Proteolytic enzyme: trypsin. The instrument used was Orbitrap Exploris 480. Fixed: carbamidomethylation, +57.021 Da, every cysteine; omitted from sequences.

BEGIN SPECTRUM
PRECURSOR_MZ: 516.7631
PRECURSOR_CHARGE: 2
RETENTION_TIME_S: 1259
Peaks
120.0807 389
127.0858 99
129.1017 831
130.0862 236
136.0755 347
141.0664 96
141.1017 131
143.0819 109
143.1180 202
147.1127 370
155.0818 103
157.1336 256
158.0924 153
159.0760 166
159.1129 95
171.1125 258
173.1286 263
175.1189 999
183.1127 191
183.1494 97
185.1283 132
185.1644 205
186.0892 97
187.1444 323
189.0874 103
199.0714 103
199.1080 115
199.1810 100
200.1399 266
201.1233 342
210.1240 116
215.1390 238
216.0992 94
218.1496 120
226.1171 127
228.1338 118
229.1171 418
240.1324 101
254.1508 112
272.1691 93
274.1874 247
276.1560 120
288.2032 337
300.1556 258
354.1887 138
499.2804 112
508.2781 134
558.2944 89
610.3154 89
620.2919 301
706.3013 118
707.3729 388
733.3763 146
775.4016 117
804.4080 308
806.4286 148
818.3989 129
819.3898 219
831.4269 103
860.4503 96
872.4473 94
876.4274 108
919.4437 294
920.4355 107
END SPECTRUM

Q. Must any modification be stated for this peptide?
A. No reportable modification.

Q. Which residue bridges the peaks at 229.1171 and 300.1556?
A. The residue matching the gap of 71.0385 is alanine (A), residue mass 71.0371.

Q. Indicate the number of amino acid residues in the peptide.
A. A total of 10 residues.

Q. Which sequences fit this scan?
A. IDALGTDEAK - 0.99

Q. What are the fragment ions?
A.
y1-H2O: 129.1017
b2: 229.1171
y1: 147.1127
a2: 201.1233
y8: 804.4080
y6: 620.2919
y9: 919.4437
y2-H2O: 200.1399
b3: 300.1556
y1-NH3: 130.0862
y7: 733.3763
y2: 218.1496